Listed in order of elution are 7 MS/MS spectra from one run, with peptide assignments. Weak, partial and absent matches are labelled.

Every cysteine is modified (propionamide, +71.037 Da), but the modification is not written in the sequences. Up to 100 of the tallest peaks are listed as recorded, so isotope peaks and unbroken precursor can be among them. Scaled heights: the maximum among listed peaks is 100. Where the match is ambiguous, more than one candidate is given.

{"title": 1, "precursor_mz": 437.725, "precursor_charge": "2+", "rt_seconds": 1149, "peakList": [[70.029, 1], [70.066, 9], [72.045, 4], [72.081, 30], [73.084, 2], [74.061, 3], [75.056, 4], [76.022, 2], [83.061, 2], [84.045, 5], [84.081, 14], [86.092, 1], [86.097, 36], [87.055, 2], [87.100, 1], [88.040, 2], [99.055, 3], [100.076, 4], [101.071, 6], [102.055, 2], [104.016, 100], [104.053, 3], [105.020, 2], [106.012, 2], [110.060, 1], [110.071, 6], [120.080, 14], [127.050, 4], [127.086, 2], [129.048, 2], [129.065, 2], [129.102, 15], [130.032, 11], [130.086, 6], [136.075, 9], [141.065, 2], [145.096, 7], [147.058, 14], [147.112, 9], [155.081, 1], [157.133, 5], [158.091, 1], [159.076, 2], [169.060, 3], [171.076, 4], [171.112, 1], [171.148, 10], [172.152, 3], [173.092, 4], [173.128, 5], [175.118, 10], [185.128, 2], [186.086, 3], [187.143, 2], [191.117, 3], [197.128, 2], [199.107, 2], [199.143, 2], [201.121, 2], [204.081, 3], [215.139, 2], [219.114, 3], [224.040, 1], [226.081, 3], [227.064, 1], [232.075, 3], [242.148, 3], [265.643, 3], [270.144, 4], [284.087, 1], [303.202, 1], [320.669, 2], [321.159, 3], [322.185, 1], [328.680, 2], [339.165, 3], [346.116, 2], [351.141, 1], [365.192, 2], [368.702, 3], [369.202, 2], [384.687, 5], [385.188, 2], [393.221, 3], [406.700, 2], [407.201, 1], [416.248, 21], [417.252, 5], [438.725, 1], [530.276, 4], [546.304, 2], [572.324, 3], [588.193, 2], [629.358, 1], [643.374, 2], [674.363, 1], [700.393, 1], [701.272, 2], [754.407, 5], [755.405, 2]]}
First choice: CGGGLP[Oxidation]GVK (75%)
Ions assigned: imm(L/I) = 86.097, imm(V) = 72.081, y4+ = 416.248, y1-H2O+ = 129.102, imm(K-NH3) = 84.081, a1+ = 147.058, y1+ = 147.112, imm(P) = 70.066, y1-NH3+ = 130.086, y4+ isotope = 417.252, internal P[Oxidation]GV = 270.144, a2+ = 204.081, b2+ = 232.075, imm(V) isotope = 73.084, b4+ = 346.116, y7+ = 643.374, imm(L/I) isotope = 87.100, y3+ = 303.202, y8+ = 700.393

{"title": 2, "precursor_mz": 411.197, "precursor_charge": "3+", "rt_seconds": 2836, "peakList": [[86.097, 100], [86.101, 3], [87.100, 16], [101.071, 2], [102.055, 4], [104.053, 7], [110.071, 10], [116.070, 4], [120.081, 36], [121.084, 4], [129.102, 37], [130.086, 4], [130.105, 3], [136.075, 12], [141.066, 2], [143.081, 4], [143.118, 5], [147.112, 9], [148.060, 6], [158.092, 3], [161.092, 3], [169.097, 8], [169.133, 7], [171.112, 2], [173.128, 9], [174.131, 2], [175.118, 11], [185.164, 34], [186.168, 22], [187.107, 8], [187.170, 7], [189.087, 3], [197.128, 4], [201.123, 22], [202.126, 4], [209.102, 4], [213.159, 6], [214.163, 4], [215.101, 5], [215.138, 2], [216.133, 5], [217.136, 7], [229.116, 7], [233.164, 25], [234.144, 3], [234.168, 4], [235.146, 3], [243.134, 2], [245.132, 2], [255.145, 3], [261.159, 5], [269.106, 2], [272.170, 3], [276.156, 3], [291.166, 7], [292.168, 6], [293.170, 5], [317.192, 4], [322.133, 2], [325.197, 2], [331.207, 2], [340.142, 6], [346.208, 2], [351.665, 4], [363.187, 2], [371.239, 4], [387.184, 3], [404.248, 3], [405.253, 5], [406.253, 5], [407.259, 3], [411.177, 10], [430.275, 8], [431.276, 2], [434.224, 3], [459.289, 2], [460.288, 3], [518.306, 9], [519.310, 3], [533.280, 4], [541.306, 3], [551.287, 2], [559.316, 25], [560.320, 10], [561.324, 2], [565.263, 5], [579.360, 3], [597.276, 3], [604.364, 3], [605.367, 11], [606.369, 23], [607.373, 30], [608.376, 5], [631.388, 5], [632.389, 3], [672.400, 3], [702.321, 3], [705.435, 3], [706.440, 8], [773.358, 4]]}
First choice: VDLMAHMASKE (99%)
Ions assigned: imm(L/I) = 86.097, imm(L/I) isotope = 87.100, internal AHMA = 411.177, imm(H) = 110.071, a2+ = 187.107, imm(M) = 104.053, internal MAH = 340.142, y1+ = 148.060, y5+ = 565.263, b2+ = 215.101, y4-NH3++ = 209.102, y7+ = 773.358, imm(E) = 102.055, y6++ = 351.665, y6+ = 702.321, y4+ = 434.224, y2+ = 276.156, y7++ = 387.184, y3+ = 363.187

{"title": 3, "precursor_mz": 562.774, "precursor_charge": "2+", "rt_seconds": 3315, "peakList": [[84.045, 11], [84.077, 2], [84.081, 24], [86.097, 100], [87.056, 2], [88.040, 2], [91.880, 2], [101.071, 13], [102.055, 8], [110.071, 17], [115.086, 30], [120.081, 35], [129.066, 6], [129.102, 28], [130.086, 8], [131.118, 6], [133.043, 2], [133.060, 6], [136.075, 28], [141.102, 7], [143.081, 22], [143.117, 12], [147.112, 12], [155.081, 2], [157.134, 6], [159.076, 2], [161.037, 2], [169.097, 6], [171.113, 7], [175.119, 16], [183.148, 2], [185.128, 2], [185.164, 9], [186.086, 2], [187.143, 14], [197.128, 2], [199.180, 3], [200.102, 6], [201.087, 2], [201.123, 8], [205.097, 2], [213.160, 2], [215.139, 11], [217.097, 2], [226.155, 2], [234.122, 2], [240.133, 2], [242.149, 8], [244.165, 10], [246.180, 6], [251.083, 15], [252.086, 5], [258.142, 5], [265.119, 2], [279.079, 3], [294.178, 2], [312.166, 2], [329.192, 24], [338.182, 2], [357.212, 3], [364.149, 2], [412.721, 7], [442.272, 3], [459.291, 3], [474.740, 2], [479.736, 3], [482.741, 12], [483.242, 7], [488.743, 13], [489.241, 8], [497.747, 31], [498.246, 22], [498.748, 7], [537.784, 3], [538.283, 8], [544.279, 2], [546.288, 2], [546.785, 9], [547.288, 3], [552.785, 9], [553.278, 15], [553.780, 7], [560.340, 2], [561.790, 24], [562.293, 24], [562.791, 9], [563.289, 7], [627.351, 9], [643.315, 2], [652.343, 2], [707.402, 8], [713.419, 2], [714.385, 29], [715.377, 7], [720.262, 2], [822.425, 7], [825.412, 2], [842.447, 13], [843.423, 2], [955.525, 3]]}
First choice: AGCDFTNVVK (90%)
Ions assigned: imm(F) = 120.081, y1-H2O+ = 129.102, imm(K-NH3) = 84.081, a2+ = 101.071, y1+ = 147.112, y1-NH3+ = 130.086, y6+ = 707.402, y7+ = 822.425, y2+ = 246.180, b2+ = 129.066, y4-NH3+ = 442.272, y4+ = 459.291, y5+ = 560.340, imm(N) = 87.056, imm(D) = 88.040

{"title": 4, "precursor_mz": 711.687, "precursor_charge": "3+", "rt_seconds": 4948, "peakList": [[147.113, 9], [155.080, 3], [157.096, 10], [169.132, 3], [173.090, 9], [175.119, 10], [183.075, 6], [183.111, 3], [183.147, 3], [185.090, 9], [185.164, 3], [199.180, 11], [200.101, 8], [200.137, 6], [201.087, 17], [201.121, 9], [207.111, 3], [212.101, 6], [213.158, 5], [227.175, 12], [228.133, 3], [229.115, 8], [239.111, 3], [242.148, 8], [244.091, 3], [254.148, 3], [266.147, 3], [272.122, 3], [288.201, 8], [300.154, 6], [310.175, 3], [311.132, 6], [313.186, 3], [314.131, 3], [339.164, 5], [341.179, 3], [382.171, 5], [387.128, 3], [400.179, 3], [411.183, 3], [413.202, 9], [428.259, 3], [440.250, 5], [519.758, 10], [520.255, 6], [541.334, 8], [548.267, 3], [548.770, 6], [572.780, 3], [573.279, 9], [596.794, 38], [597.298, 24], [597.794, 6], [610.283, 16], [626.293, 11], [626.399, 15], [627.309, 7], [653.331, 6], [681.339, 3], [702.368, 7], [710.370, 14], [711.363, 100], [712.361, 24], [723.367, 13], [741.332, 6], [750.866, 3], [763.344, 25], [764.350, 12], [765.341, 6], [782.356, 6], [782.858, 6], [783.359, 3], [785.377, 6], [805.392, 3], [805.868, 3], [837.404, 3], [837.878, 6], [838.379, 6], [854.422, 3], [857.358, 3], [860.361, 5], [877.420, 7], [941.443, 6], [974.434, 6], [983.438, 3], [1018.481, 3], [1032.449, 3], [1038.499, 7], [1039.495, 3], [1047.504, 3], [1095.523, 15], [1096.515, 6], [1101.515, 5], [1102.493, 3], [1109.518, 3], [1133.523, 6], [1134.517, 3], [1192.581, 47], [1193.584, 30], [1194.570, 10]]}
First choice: AEAQQVEALPGPSLDQWHR with an M+1 precursor (90%)
Ions assigned: y10+ = 1192.581, y10++ = 596.794, y10+ isotope = 1193.584, y10++ isotope = 597.298, b2+ = 201.087, b6-NH3+ = 610.283, y9+ = 1095.523, y1+ = 175.119, y8++ = 519.758, internal PSLD = 413.202, a2+ = 173.090, y8+ = 1038.499, b6+ = 627.309, b2-H2O+ = 183.075, y9++ isotope = 548.770, y7+ = 941.443, y11++ = 653.331, y8++ isotope = 520.255, internal VEA = 300.154, y5+ = 741.332, internal PGPS = 339.164, b4-H2O+ = 382.171, y9++ = 548.267, y8+ isotope = 1039.495, b4+ = 400.179, y6+ = 854.422, y6-NH3+ = 837.404, b3+ = 272.122

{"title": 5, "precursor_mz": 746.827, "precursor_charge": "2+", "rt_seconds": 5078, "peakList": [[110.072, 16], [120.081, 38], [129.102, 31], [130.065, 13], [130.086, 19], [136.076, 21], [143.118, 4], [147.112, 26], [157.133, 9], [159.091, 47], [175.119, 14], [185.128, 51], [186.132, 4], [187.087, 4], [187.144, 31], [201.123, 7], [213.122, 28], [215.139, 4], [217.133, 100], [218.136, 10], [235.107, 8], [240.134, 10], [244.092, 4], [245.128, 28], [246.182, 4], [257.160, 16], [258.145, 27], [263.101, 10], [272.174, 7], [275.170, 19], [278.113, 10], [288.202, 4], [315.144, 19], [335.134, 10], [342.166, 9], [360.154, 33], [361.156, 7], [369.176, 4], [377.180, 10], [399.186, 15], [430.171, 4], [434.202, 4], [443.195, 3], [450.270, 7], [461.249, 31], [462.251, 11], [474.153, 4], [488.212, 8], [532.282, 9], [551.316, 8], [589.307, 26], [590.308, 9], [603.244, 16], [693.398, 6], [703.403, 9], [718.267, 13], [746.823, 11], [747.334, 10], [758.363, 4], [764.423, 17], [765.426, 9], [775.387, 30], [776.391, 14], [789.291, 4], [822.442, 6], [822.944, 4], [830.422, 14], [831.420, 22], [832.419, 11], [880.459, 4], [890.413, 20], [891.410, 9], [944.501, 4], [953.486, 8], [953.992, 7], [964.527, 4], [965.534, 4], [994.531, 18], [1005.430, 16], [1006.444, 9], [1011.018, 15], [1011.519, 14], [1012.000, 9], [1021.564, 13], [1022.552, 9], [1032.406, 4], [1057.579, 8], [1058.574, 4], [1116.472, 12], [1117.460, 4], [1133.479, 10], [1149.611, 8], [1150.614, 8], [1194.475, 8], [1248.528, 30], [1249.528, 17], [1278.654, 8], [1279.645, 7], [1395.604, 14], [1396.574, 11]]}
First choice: PFDQDDWGAWQK (99%)
Ions assigned: a2+ = 217.133, imm(W) = 159.091, imm(F) = 120.081, b3+ = 360.154, y1-H2O+ = 129.102, y3+ = 461.249, y10+ = 1248.528, y6+ = 775.387, b2+ = 245.128, y2-NH3+ = 258.145, y1+ = 147.112, y5+ = 589.307, y7+ = 890.413, y1-NH3+ = 130.086, y2+ = 275.170, internal WQ = 315.144, y10+ isotope = 1249.528, y2-H2O+ = 257.160, y8+ = 1005.430, b5+ = 603.244, y11+ = 1395.604, y6+ isotope = 776.391, b6+ = 718.267, y9-NH3+ = 1116.472, y3+ isotope = 462.251, p++ = 746.823, a2+ isotope = 218.136, internal FD = 263.101, y4+ = 532.282, y7+ isotope = 891.410, y5+ isotope = 590.308, b4+ = 488.212, internal FD-CO = 235.107, b3+ isotope = 361.156, b9+ = 1032.406, y6-NH3+ = 758.363, internal DWGA = 430.171, internal DQ = 244.092

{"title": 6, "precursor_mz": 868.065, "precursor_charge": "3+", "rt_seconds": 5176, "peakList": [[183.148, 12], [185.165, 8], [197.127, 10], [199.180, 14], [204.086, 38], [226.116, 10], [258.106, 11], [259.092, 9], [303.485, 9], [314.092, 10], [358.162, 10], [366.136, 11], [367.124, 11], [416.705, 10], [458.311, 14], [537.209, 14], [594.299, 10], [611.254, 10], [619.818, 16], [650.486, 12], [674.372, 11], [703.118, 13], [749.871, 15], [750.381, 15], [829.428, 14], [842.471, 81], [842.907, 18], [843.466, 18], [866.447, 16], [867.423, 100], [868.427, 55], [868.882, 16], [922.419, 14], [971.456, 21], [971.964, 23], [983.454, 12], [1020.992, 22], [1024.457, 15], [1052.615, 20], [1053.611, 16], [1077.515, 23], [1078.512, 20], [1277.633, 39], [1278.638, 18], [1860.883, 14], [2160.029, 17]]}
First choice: AADCEVEQWDSDEPIPAKELER with an M+1 precursor (90%)
Ions assigned: y7+ = 842.471, y16++ isotope = 971.964, y17++ = 1020.992, y16++ = 971.456, y9+ = 1052.615, y14++ = 842.907, y7+ isotope = 843.466, y9+ isotope = 1053.611, y13++ = 749.871, y5+ = 674.372, b3+ = 258.106

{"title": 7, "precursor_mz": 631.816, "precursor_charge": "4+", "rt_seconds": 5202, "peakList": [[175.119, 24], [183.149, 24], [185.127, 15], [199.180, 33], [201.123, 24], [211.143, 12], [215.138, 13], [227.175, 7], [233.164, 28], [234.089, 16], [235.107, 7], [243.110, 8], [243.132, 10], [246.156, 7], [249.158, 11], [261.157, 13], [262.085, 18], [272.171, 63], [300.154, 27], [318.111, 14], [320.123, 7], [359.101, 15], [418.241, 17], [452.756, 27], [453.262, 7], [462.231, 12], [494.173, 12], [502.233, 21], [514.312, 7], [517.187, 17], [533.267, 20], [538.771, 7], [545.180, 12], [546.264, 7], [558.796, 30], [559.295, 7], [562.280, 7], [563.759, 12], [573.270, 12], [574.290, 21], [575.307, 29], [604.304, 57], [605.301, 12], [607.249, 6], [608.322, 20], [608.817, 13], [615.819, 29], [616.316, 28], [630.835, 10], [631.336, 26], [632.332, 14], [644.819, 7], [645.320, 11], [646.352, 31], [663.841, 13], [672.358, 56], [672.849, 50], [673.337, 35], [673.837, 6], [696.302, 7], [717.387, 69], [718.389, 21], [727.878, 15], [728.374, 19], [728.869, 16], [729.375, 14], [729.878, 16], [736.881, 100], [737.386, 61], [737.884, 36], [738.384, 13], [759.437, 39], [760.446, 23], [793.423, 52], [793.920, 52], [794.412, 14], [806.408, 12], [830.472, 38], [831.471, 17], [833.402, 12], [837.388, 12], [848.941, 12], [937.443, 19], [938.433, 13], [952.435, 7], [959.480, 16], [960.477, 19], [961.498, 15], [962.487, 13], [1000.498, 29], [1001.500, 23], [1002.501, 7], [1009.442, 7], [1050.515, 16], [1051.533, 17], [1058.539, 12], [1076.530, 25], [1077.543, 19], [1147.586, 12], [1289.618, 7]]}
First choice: SCYSLANQLELNPDFSRPNRK with an M+1 precursor (99%)
Ions assigned: y12++ = 736.881, y12++ isotope = 737.386, y11++ = 672.358, y13++ = 793.423, y13++ isotope = 793.920, y12++ 2nd isotope = 737.884, y9++ = 558.796, y10++ = 615.819, y10++ isotope = 616.316, y7++ = 452.756, y12-NH3++ = 728.374, b2+ = 262.085, y12-NH3++ isotope = 728.869, a2+ = 234.089, y12-NH3++ 3rd isotope = 729.878, y12-H2O++ = 727.878, y12-NH3++ 2nd isotope = 729.375, y12++ 3rd isotope = 738.384, y11-NH3++ = 663.841, b4-H2O+ = 494.173, y14-NH3++ = 848.941, y4+ = 514.312, b6+ = 696.302, y7++ isotope = 453.262, y9++ isotope = 559.295, b5-H2O+ = 607.249

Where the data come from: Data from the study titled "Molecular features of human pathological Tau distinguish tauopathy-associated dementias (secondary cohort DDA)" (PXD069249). Sample origin: Homo sapiens. Conditions of this sample: material: brain tissue, Brodmann area 39; extract: sarkosyl-insoluble fraction; clinical group: progressive supranuclear palsy. Peptides were produced with trypsin as the protease. Instrument: Q Exactive HF; fragmentation: HCD.